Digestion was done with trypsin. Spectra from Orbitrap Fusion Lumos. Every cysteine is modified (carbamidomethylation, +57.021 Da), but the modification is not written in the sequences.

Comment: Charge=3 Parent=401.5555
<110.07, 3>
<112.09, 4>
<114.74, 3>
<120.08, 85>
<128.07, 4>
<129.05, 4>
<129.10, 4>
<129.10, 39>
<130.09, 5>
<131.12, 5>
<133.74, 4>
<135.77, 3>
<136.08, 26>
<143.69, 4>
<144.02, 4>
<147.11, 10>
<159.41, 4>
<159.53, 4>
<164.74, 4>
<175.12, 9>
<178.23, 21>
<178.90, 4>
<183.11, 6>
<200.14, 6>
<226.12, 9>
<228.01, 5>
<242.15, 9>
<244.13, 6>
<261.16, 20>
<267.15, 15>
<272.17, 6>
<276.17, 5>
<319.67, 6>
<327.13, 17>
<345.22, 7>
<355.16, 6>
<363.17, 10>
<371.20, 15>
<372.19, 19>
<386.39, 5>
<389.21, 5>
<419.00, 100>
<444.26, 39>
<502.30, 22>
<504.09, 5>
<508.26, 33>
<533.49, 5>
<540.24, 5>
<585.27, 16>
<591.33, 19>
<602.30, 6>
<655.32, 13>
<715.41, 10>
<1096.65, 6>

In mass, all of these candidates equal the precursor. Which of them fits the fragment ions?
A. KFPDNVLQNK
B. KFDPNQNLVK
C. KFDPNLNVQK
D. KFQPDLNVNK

Option: A; peptide: KFPDNVLQNK. Matching the b and y ions to the spectrum gives 7 for A, 4 for B, 4 for C and 3 for D.

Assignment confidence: 0.99
Ion assignments: 147.11 -> y1 | 261.16 -> y2 | 389.21 -> y3 | 502.30 -> y4 | 715.41 -> y6 | 276.17 -> b2 | 602.30 -> b5 | 129.10 -> y1-H2O | 130.09 -> y1-NH3 | 244.13 -> y2-NH3 | 371.20 -> y3-H2O | 372.19 -> y3-NH3 | 585.27 -> b5-NH3 | 327.13 -> internal PDN | 120.08 -> immonium F